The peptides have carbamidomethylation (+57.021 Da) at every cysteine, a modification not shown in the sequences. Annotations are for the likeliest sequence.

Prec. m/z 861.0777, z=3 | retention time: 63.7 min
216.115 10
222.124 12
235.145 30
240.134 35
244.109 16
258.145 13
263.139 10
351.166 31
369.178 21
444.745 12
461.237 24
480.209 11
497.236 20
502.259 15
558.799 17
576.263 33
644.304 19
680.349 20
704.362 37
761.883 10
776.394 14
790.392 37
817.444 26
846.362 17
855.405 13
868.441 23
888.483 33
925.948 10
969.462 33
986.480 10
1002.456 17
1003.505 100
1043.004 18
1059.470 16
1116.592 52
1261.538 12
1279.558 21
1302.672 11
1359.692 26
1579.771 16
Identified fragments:
y(4)	461.237
y(5)	576.263
y(6)	704.362
y(7)	817.444
y(8)	888.483
y(8)(2+)	444.745
y(9)	1003.505
y(9)(2+)	502.259
y(10)	1116.592
y(10)(2+)	558.799
y(11)	1302.672
y(12)	1359.692
y(12)(2+)	680.349
y(13)(2+)	761.883
y(14)	1579.771
y(14)(2+)	790.392
y(16)(2+)	868.441
y(17)(2+)	925.948
y(18)(2+)	969.462
y(19)(2+)	1043.004
b(2)	240.134
b(3)	369.178
b(4)	497.236
b(5)	644.304
b(7)	846.362
b(9)	1002.456
b(10)	1059.470
b(12)	1279.558
y(2)-H2O	258.145
y(9)-NH3	986.480
b(2)-H2O	222.124
b(3)-H2O	351.166
b(4)-NH3	480.209
b(12)-H2O	1261.538
parent-NH3(3+)	855.405
GW-CO internal	216.115
GW internal	244.109
Suggested sequence: [Gln->pyro-Glu]-QKEQFSDGVGYGWIDALKDNAEK (prob. 0.99)
Mods: cyclisation to pyroglutamate on the N-terminus; Molecular formula: C115H169N29O39; Calculated mass: 2580.2132 Da; Error: -0.8 ppm; Explained intensity: 94%; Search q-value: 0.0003; Protein: asparagine synthase (glutamine-hydrolyzing) (BJF96_g2587, A0A2J8E0F2); Location: 491-513; Observed mass: 2580.211 Da

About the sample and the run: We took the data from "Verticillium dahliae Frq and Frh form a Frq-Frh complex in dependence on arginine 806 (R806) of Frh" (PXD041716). Organism of origin: Verticillium dahliae JR2. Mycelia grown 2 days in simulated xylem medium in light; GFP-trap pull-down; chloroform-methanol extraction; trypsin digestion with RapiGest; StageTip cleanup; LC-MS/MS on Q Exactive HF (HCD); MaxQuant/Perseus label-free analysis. Recorded for this sample: strain: JR2; material: mycelium; medium: simulated xylem medium (liquid); time: 2 days. Proteins were digested with trypsin. The instrument in this experiment was Q Exactive HF; ions were fragmented by HCD.